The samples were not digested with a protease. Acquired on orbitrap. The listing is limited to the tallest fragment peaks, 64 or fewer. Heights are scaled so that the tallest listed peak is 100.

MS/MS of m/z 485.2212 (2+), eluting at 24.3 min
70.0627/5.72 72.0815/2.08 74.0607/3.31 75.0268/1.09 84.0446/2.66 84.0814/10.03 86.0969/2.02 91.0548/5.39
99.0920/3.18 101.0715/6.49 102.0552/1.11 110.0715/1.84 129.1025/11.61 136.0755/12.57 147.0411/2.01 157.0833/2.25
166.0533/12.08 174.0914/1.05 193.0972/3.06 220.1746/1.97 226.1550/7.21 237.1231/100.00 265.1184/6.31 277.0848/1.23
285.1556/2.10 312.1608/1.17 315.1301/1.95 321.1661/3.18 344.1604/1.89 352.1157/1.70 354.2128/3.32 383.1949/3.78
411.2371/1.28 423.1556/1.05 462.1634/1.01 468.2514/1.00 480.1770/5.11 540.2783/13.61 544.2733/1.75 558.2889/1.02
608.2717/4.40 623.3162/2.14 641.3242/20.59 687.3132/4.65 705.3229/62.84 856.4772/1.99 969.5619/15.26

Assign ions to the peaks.
237.1231 a(2); 705.3229 y(7); 641.3242 y(7)-64; 540.2783 int(PKGAGE); 136.0755 Imm-Y; 166.0533 y(1); 84.0814 Imm-K-17; 226.1550 int(PK); 265.1184 b(2); 480.1770 y(5); 687.3132 y(7)-18; 608.2717 y(6); 354.2128 int(PKGA); 74.0607 a(1); 84.0446 Imm-E-18; 315.1301 int(GAGE); 344.1604 b(3)-18; 544.2733 y(6)-64; 352.1157 y(3); 411.2371 int(PKGAG); 277.0848 y(2)-18; 102.0552 Imm-E; 423.1556 y(4); 462.1634 y(5)-18

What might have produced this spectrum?
- TYPKGAGEM[Oxidation] [99%]

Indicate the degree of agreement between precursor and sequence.
The mass error is +0.5 ppm, as the calculated m/z is 485.2209.

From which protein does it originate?
Anaphase-promoting complex subunit 16 (ANAPC16, Q96DE5), residues 37 to 45.

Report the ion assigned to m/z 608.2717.
m/z 608.2717 is identified as y(6), representing the last 6 residues (KGAGEM), charge 1+.

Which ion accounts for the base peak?
Ion: a(2). m/z: 237.1231. Corresponds to the first 2 residues (TY), charge 1+, minus CO.